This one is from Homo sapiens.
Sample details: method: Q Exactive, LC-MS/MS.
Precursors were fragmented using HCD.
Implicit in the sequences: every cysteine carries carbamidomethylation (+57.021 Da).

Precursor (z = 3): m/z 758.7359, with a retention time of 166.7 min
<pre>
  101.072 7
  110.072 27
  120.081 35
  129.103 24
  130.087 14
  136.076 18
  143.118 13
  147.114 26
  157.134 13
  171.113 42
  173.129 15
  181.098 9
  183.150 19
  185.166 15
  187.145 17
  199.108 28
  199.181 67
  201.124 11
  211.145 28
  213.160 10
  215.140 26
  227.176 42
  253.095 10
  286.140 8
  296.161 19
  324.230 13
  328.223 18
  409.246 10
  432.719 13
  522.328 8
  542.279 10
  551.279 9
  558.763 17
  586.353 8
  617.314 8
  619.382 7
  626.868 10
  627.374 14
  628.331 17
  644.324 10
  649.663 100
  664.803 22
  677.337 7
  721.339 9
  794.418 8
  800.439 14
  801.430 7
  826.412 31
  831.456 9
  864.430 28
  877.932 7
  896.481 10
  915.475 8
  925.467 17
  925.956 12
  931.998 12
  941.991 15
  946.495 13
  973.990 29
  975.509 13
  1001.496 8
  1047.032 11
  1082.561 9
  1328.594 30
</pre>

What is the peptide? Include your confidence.
IITPPTPIIPDDHPLWM(+15.99)SSK
ID confidence: 99%

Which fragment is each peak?
110.072,immonium H
129.103,y1-H2O
130.087,y1-NH3
147.114,y1
199.181,a2
227.176,b2
296.161,internal TPP
324.230,internal PII
328.223,b3
409.246,internal ITPP
432.719,y7++
522.328,b5
558.763,y9++
619.382,internal PPTPII
649.663,y17+++
664.803,y11++
721.339,y12++
794.418,y14-CH4SO++
826.412,y14++
864.430,y7
925.467,y16++
941.991,y17-CH4SO++
973.990,y17++
1001.496,y8
1328.594,y11